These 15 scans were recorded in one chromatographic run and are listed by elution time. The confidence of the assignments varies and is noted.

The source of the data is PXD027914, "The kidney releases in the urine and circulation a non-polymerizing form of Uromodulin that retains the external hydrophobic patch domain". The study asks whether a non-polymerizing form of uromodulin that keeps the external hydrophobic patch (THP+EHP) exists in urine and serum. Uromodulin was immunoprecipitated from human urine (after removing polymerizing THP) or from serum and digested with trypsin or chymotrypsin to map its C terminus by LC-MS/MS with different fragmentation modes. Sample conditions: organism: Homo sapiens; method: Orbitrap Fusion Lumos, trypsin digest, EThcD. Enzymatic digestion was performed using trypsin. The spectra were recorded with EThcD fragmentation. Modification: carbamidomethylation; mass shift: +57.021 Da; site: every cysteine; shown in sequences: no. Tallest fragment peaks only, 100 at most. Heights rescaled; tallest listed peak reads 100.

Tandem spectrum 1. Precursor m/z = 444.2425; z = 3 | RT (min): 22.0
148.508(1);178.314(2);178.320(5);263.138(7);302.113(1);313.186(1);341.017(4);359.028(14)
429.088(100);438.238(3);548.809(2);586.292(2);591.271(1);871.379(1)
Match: SFTQREPLQPK
P(correct): 60%
Peaks accounted for: precursor-H2O+++ at 438.238, y9++ at 548.809

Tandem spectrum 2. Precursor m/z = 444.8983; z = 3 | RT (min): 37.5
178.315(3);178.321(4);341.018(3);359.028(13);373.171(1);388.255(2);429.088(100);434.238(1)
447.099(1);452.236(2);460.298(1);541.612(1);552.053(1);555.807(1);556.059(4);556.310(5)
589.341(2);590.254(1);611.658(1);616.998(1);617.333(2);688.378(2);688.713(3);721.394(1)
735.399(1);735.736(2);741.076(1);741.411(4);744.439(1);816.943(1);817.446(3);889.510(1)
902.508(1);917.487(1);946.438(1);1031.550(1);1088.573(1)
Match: IKELGWASEGDK
P(correct): 90%
Mass error: +0.7 ppm
Residues the ladder does not order: I1-E3, L4-W6, A7-S8, D11-K12
Peaks accounted for: c3 at 388.255, b8-H2O++ at 434.238, z6 at 590.254, c6 at 744.439, c8 at 902.508, z9 at 946.438, c9 at 1031.550, c10 at 1088.573

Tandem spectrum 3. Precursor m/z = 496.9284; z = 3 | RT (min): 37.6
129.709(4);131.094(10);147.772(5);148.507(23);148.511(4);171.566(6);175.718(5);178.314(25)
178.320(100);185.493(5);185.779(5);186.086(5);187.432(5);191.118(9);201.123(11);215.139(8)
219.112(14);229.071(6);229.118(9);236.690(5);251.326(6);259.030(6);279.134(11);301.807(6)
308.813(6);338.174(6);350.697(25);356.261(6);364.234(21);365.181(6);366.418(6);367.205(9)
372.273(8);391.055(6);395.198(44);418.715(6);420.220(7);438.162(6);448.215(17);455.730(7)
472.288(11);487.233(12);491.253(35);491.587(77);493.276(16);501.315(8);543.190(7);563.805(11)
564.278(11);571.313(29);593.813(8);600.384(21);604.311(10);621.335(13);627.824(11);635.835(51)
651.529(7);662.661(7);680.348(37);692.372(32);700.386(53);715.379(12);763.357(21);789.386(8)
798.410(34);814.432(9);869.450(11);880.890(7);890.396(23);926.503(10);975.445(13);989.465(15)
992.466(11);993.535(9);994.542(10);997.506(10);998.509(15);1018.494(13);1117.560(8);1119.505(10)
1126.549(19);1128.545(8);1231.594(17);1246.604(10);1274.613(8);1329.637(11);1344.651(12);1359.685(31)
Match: KAFEQANPDVEIK
P(correct): 99%
Mass error: +0.9 ppm
Residues the ladder does not order: A2-F3, P8-D9
Peaks accounted for: z1 at 131.094, b6++ at 338.174, y6++ at 350.697, c3 at 364.234, b7++ at 395.198, z4 at 472.288, precursor-NH3+++ at 491.253, c4 at 493.276, b5 at 604.311, c5 at 621.335, c12++ at 680.348, c6 at 692.372, y6 at 700.386, b7 at 789.386, z7 at 798.410, y7 at 814.432, z8 at 869.450, z9 at 997.506, z9+H at 998.509, c9 at 1018.494, c10 at 1117.560, z10 at 1126.549, c11 at 1246.604, z12 at 1344.651, c12 at 1359.685

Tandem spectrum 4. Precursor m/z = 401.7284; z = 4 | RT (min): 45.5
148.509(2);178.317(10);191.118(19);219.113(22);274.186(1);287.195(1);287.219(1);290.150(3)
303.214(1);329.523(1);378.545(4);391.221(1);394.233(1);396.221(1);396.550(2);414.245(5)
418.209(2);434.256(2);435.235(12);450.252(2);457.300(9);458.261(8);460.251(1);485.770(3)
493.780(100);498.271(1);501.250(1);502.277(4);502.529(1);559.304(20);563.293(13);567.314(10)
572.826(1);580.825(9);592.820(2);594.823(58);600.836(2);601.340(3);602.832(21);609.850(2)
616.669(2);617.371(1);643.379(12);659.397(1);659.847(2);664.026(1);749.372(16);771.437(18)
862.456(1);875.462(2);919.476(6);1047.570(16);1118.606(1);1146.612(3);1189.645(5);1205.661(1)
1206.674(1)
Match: LRELADHPLVGEVR
P(correct): 90%
Mass error: +0.2 ppm
Residues the ladder does not order: L1-R2, L4-V10, V13-R14
Peaks accounted for: b3-H2O++ at 191.118, y2 at 274.186, c2 at 287.219, y4 at 460.251, b10++ at 572.826, b11-NH3++ at 592.820, y11-NH3++ at 594.823, b11++ at 601.340, c11++ at 609.850, z12++ at 659.847, z11 at 1189.645, y11 at 1205.661, y11 13C at 1206.674

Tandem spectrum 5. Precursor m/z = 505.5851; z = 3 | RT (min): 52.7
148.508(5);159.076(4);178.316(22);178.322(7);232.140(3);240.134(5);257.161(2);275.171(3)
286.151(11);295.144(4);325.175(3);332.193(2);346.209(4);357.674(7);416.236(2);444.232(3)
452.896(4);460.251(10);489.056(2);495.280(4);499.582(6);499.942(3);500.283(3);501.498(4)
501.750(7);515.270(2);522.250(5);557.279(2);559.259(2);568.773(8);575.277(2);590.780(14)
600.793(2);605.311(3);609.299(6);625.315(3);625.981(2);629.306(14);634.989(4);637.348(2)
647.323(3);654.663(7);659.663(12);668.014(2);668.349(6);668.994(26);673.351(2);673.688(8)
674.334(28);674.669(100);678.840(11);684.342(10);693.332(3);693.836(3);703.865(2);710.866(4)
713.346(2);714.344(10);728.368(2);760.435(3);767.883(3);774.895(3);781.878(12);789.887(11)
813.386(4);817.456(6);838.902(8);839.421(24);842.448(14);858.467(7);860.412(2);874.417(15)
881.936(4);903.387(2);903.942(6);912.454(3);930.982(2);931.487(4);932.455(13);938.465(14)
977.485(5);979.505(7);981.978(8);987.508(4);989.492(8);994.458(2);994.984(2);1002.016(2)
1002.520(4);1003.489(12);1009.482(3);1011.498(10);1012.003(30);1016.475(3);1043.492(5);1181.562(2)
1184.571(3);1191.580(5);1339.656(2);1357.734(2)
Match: ASVGAPLFGCDVHGK
P(correct): 90%
Mass error: -0.8 ppm
Residues the ladder does not order: A5-P6, D11-V12, H13-G14
Peaks accounted for: b2 at 159.076, b3-H2O at 240.134, c3 at 275.171, z3 at 325.175, c4 at 332.193, y13+++ at 452.896, precursor-H2O+++ at 499.582, c6 at 500.283, y11++ at 600.793, y12++ at 629.306, y13++ at 678.840, c14++ at 693.332, c14++ 13C at 693.836, y14-H2O++ at 713.346, z14++ at 714.344, c8 at 760.435, c9 at 817.456, z8 at 903.387, c10 at 977.485, z9 at 1016.475, z11 at 1184.571, c12 at 1191.580, y13-NH3 at 1339.656

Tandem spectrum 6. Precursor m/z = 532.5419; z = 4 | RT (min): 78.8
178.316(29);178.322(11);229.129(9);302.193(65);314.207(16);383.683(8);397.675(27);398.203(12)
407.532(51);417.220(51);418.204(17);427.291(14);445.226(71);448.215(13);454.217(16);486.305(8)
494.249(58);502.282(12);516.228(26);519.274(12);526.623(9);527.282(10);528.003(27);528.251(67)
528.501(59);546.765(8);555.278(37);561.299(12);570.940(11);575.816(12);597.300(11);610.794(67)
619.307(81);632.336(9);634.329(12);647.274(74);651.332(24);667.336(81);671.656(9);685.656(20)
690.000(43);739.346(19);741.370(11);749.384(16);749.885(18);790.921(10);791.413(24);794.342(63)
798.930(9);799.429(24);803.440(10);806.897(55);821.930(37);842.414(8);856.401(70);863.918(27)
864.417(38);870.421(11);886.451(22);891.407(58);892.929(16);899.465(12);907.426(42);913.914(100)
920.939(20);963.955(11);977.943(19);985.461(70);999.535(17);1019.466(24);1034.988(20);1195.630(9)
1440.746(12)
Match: ILSEPHASLTEQYRELLK
P(correct): 90%
Mass error: +0.6 ppm
Residues the ladder does not order: E4-E11, Q12-R14
Peaks accounted for: b3 at 314.207, z4 at 486.305, y16+++ at 634.329, c14++ at 821.930, c15++ at 886.451, z15++ at 899.465, c17++ at 999.535, c11 at 1195.630
Likely interfering peptide: RQDHPDVPFQLFDNGGER [z=4] - y4 at 418.204, y6 at 647.274, y7 at 794.342, y8 at 907.426

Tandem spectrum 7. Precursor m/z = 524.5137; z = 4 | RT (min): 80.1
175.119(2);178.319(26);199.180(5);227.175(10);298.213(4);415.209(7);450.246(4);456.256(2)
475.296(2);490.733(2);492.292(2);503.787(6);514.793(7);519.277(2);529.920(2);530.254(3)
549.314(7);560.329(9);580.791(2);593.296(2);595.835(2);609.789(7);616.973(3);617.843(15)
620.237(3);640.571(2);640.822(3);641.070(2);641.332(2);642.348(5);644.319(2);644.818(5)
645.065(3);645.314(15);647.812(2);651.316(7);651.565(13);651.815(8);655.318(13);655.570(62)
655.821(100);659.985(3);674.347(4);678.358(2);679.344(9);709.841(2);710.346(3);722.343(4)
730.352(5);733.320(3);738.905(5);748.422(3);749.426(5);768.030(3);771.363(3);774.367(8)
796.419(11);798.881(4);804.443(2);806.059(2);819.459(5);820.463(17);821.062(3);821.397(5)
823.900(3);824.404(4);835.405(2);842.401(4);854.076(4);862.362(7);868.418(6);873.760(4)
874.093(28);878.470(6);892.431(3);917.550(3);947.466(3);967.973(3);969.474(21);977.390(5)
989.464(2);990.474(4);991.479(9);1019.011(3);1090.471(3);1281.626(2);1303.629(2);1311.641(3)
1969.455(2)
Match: PTPHVETVKIDELDCWR
P(correct): 99%
Mass error: +2.5 ppm
Residues the ladder does not order: T2-P3, T7-V8, C15-W16
Peaks accounted for: y1 at 175.119, b4-H2O at 415.209, c4 at 450.246, c9++ at 503.787, c5 at 549.314, c10++ at 560.329, z9++ at 609.789, c11++ at 617.843, z4 at 620.237, c6 at 678.358, z11++ at 709.841, z11++ 13C at 710.346, z5 at 733.320, c13++ at 738.905, z12++ at 774.367, c14++ at 796.419, z13++ at 823.900, z13++ 13C at 824.404, z6 at 862.362, c8 at 878.470, z14++ at 892.431, c16++ at 969.474, z7 at 977.390, z16++ at 991.479, z8 at 1090.471

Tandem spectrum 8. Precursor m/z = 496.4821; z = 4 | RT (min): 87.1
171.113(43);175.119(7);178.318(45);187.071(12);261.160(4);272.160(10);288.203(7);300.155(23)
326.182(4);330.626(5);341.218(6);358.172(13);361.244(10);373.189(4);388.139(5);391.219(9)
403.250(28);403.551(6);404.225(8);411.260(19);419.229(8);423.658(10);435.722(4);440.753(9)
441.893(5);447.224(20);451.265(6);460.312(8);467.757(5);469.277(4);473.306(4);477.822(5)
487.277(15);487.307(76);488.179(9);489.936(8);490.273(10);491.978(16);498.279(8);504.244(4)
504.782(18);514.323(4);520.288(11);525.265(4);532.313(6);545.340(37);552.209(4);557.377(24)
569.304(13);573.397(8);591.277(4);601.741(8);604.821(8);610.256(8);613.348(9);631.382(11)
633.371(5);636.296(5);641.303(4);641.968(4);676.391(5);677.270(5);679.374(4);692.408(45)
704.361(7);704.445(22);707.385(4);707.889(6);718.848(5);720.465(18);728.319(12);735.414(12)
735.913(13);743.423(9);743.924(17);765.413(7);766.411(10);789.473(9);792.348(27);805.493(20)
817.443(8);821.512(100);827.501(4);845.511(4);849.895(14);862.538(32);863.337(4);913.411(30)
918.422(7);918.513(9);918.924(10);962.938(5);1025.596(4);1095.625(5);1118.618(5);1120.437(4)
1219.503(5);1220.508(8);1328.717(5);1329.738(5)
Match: MHDFEDAEQVVHQLER
P(correct): 99%
Mass error: +2.0 ppm
Residues the ladder does not order: D3-F4, V11-H12, L14-E15
Peaks accounted for: y1 at 175.119, b5++ at 330.626, b6++ at 388.139, y6++ at 391.219, y10+++ at 403.551, b7++ at 423.658, y7++ at 440.753, y11+++ at 441.893, b8++ at 488.179, precursor-H2O++++ at 491.978, y8++ at 504.782, b9++ at 552.209, y9++ at 569.304, b10++ at 601.741, y10++ at 604.821, c10++ at 610.256, c5 at 677.270, z12++ at 718.848, c12++ at 728.319, z6 at 765.413, c13++ at 792.348, z14++ at 849.895, c7 at 863.337, c15++ at 913.411, z15++ at 918.422, z15++ 13C at 918.924, c9 at 1120.437, c10 at 1219.503

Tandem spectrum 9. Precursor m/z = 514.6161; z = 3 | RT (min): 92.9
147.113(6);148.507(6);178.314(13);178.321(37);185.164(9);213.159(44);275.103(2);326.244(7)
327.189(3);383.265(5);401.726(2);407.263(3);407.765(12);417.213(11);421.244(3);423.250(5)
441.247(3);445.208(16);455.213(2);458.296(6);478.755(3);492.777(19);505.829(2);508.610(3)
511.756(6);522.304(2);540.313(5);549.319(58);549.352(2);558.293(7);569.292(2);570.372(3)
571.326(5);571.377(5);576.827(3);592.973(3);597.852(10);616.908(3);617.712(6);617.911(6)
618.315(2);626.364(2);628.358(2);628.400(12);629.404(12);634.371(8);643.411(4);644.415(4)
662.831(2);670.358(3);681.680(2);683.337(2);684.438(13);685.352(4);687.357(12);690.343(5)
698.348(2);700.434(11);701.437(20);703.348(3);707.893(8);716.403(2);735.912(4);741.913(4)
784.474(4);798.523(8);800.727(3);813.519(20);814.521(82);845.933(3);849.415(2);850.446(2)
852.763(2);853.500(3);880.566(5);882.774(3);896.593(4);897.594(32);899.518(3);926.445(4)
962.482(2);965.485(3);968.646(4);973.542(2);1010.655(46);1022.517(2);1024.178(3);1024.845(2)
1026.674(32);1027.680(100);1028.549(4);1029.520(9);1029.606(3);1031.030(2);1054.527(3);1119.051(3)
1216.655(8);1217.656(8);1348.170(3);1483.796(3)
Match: (-17.03)-QM(+15.99)LGLDALGLLKDR
P(correct): 70%
Peaks accounted for: y7++ at 407.765, z9++ at 492.777, precursor-H2O+++ at 508.610, z10++ at 549.319, z5 at 628.400, z5+H at 629.404, z12++ at 634.371, y5 at 644.415, y6 at 701.437, z13++ at 707.893, y7 at 814.521, c10 at 1028.549

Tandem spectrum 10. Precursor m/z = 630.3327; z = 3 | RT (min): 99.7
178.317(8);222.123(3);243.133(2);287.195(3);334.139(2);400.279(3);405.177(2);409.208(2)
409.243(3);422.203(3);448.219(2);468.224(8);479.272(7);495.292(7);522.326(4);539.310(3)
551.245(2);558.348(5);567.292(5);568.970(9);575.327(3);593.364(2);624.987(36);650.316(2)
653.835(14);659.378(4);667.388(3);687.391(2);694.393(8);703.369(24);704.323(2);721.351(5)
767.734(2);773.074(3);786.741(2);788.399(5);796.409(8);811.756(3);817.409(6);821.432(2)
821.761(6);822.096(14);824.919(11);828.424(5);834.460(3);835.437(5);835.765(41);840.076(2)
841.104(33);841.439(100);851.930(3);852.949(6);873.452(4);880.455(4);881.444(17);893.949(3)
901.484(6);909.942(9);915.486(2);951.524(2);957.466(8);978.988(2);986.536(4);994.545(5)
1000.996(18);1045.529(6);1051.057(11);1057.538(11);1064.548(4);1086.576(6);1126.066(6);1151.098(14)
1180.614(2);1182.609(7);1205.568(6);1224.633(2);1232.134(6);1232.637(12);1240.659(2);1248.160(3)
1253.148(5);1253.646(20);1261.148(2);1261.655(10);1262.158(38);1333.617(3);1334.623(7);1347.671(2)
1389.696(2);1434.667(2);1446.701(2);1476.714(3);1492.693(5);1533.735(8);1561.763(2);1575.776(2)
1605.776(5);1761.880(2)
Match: LGFPM(+15.99)ATPDLRDEVLAK
P(correct): 90%
Mass error: -0.1 ppm
Residues the ladder does not order: L1-G2, F3-A6, T7-R11, L15-A16
Peaks accounted for: c14++ at 788.399, z15++ at 851.930, c16++ at 880.455, c11 at 1232.637, z11 at 1240.659, c12 at 1347.671, c13 at 1476.714, c14 at 1575.776

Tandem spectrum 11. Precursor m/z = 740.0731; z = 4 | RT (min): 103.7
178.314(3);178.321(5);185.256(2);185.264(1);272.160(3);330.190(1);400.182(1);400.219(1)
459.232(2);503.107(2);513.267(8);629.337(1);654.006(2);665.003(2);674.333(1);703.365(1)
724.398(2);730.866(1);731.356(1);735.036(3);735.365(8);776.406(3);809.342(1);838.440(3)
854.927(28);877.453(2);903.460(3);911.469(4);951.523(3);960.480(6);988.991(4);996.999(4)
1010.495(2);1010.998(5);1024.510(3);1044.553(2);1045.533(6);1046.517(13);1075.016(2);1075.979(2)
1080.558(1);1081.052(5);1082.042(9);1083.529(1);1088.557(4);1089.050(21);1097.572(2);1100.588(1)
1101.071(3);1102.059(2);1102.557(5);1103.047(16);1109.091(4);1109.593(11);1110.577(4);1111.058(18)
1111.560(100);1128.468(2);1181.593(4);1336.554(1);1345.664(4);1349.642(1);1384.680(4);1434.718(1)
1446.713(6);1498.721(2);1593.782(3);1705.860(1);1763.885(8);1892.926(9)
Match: EDFEDRDDENWLCHTLYFPGDKR
P(correct): 60%
Peaks accounted for: z6 at 703.365, c6 at 809.342, z9 at 1080.558, c17++ at 1128.468, c21++ at 1336.554

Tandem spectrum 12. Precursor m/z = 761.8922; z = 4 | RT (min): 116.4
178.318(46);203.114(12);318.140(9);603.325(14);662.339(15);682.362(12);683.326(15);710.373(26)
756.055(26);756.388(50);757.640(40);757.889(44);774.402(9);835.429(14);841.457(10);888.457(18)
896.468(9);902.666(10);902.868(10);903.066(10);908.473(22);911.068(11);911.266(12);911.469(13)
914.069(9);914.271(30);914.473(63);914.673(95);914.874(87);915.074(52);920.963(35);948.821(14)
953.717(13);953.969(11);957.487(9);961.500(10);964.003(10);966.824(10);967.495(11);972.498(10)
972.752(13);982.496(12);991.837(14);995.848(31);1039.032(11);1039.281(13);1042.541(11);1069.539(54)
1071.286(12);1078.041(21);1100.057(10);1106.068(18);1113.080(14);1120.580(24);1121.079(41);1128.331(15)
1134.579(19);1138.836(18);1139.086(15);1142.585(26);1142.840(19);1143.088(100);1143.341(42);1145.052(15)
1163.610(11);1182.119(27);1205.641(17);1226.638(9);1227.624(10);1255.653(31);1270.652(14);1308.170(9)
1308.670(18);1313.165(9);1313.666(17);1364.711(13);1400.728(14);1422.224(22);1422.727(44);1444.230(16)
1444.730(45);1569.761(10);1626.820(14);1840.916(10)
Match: QGDIYQIQLGHEVQVDTPVKPFDVYR
P(correct): 99%
Mass error: -0.2 ppm
Residues the ladder does not order: Q6-I7, Q8-H11, E12-V13, V15-D16, T17-V19, K20-P21, V24-Y25
Peaks accounted for: c2 at 203.114, c3 at 318.140, z10++ at 603.325, z5 at 683.326, z12++ at 710.373, precursor-NH3++++ at 757.640, precursor-NH3++++ 13C at 757.889, z13++ at 774.402, c7 at 835.429, z15++ at 888.457, y15++ at 896.468, z7 at 908.473, c16++ at 920.963, b17-H2O++ at 953.969, b25+++ at 957.487, z25+++ at 967.495, c19++ at 1069.539, z19++ at 1106.068, c21++ at 1182.119, z10 at 1205.641, z21++ at 1226.638, c22++ at 1255.653, c11 at 1270.652, z22++ at 1308.170, z22++ 13C at 1308.670, c23++ at 1313.165, c23++ 13C at 1313.666, z23++ at 1364.711, z24++ at 1422.224, z24++ 13C at 1422.727, c25++ at 1444.230, c25++ 13C at 1444.730, c14 at 1626.820, c16 at 1840.916

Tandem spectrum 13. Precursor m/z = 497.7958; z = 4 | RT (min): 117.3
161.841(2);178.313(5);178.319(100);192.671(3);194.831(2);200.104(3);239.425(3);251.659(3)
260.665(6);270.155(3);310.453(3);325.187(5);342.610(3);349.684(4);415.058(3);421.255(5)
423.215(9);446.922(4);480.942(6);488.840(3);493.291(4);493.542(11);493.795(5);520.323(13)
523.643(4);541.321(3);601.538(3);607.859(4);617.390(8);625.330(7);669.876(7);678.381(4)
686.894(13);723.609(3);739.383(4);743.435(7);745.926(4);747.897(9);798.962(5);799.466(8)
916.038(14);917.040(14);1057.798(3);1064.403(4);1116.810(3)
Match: VYLTLKPAPVDTGIVFVR
P(correct): 90%
Mass error: +1.7 ppm
Residues the ladder does not order: V1-L3, T4-D11, T12-G13, F16-V17
Peaks accounted for: y4++ at 260.665, y3 at 421.255, precursor-H2O++++ at 493.291, precursor-NH3++++ at 493.542, precursor-NH3++++ 13C at 493.795, y4 at 520.323, c11++ at 607.859, z5 at 617.390, b13++ at 678.381, c13++ at 686.894, c14++ at 743.435, z15++ at 798.962, z15++ 13C at 799.466, c17++ at 916.038

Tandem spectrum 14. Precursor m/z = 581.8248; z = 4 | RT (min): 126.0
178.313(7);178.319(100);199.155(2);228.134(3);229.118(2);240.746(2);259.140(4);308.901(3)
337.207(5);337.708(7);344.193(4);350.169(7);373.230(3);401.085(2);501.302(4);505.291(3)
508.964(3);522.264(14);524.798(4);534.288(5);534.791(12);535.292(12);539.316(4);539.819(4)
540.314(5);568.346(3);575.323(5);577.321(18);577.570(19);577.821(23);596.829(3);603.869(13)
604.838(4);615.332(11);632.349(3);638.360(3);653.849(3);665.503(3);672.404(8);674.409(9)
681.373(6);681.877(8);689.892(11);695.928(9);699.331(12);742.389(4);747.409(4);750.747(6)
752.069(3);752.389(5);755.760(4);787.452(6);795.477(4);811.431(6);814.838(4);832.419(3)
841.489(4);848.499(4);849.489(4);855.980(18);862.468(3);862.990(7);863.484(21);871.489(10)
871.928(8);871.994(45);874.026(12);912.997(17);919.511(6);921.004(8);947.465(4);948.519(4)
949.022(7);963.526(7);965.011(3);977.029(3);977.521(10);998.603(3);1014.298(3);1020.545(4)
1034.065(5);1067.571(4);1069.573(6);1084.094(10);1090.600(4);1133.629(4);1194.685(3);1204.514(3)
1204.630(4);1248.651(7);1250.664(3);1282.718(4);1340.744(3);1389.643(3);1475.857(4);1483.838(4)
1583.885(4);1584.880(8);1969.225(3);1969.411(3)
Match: QLIEHLPDGLDILVHNAGITR
P(correct): 99%
Mass error: +2.3 ppm
Residues the ladder does not order: L6-P7, L13-V14, I19-T20
Peaks accounted for: y2-NH3 at 259.140, z3 at 373.230, c4 at 501.302, z10++ at 539.316, z10++ 13C at 539.819, precursor-H2O++++ at 577.321, precursor-NH3++++ at 577.570, precursor-NH3++++ 13C at 577.821, z11++ at 596.829, y11++ at 604.838, z6 at 615.332, c5 at 638.360, c12++ at 681.373, z13++ at 681.877, y13++ at 689.892, y14++ at 747.409, z7 at 752.389, c14++ at 787.452, c7 at 848.499, c15++ at 855.980, c16++ at 912.997, y17++ at 921.004, c17++ at 948.519, c17++ 13C at 949.022, c8 at 963.526, c18++ at 977.029, z18++ at 977.521, c9 at 1020.545, z19++ at 1034.065, c20++ at 1084.094, z20++ at 1090.600, c10 at 1133.629, c11 at 1248.651

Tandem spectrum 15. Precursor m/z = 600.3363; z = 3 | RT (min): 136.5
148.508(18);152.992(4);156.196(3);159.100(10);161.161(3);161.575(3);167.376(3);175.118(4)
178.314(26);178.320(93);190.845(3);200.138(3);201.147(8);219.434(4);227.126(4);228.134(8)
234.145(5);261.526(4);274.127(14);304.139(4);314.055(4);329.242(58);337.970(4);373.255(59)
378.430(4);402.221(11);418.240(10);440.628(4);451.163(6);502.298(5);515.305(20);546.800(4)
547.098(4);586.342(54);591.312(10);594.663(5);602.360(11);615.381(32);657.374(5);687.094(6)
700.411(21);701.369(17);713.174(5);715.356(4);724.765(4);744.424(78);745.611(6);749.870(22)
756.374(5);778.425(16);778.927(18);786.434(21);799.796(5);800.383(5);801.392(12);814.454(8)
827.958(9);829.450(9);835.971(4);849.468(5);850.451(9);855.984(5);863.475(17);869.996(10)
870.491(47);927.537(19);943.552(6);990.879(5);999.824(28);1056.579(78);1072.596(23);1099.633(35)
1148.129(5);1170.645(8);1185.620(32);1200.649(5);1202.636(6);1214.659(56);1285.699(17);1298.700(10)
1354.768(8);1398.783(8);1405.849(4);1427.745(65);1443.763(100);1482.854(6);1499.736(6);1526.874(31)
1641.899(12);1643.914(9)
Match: GAVKELEELLDALKDR
P(correct): 99%
Mass error: +1.9 ppm
Residues the ladder does not order: none
Peaks accounted for: z1 at 159.100, y1 at 175.118, a3 at 200.138, b3 at 228.134, z2 at 274.127, c4 at 373.255, z3 at 402.221, y3 at 418.240, c5 at 502.298, z4 at 515.305, z5 at 586.342, precursor-NH3+++ at 594.663, y5 at 602.360, c6 at 615.381, z6 at 701.369, c7 at 744.424, z13++ at 778.425, z13++ 13C at 778.927, y13++ at 786.434, z7 at 814.454, z14++ at 827.958, y14++ at 835.971, z15++ at 863.475, z8 at 927.537, y8 at 943.552, z9 at 1056.579, y9 at 1072.596, c10 at 1099.633, z10 at 1185.620, c11 at 1214.659, c12 at 1285.699, z11 at 1298.700, c13 at 1398.783, z12 at 1427.745, y12 at 1443.763, c14 at 1526.874, c15 at 1641.899